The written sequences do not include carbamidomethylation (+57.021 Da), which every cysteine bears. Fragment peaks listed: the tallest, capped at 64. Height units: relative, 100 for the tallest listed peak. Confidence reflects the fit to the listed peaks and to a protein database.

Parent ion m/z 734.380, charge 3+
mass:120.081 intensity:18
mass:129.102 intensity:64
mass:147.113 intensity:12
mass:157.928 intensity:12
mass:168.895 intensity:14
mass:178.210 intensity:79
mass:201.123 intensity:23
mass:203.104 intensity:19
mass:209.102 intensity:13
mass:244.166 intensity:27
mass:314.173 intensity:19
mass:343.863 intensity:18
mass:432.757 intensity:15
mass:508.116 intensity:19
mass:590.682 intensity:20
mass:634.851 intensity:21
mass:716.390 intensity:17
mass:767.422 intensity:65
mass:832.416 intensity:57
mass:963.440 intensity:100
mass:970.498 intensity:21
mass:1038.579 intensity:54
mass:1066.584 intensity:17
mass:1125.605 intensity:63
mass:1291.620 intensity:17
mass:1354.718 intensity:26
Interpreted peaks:
| m/z | ion |
|---|---|
| 147.113 | y1 +K |
| 244.166 | y2 +P |
| 767.422 | y7 |
| 1038.579 | y10 +SAI |
| 1125.605 | y11 +S |
| 963.440 | b8 |
| 129.102 | y1-18 |
| 970.498 | b18-18^2 |
| 203.104 | a2 |
| 201.123 | int. IS |
| 209.102 | int. AH |
| 120.081 | immonium F |
Hits: {"TEKFENVDISSAIAHLMAPK": "90%"}
Elemental formula: C97H157N25O31S
Monoisotopic mass: 2200.1198 Da
Backbone bonds with an ion: 6 of 19
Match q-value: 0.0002
From protein: FACT complex subunit (LOC113504542, A0A7E5WQQ8)
Protein's organism: Trichoplusia ni

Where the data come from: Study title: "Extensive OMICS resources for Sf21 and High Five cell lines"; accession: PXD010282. Species listed for the study: Spodoptera frugiperda and Trichoplusia ni. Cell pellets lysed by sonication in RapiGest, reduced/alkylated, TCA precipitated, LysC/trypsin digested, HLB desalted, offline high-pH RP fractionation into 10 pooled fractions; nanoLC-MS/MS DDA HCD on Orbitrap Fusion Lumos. Recorded for this sample: strain: High Five; material: cells; extract: tryptic peptides, high pH reversed-phase prefractionated; method: MaxQuant Andromeda peak list, HCD FTMS. Cleaved with trypsin. Peaks come from MaxQuant's processed lists, in which most multiply charged fragments are given as 1+.